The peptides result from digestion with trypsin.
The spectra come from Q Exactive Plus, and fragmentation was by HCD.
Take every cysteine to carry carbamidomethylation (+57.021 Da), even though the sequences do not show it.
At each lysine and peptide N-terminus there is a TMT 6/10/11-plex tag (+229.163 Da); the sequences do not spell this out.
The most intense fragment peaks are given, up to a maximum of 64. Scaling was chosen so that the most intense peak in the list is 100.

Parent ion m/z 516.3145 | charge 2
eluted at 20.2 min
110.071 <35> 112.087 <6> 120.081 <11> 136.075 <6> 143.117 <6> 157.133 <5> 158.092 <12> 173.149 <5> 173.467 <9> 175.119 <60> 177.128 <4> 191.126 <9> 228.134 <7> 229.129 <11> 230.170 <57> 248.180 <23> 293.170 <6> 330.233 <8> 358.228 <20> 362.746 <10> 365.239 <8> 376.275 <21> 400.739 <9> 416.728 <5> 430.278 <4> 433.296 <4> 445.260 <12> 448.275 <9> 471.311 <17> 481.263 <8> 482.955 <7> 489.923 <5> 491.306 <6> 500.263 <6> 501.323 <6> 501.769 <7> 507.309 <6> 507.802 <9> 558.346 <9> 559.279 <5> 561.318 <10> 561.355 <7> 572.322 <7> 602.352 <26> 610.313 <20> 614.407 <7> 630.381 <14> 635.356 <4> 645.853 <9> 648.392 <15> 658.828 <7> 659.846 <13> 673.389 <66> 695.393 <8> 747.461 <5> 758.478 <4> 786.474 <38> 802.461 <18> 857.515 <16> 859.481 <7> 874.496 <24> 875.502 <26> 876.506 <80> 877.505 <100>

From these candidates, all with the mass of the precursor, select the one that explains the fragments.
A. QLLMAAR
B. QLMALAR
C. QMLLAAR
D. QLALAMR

Option B, QLMALAR. Matched b and y fragment ions: 6 for A, 9 for B, 6 for C and 5 for D.

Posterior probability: 99%
Assignments:
- y1, 175.119
- y4, 430.278
- y5, 561.318
- b1, 358.228
- b2, 471.311
- b3, 602.352
- b4, 673.389
- b5, 786.474
- b6, 857.515
- y1-17, 158.092
- y2-17, 229.129
- a1, 330.233
- a5, 758.478
- precursor-18^2, 507.309
- precursor-17^2, 507.802
- Imm-R-17, 112.087
- cleaved tag, 230.170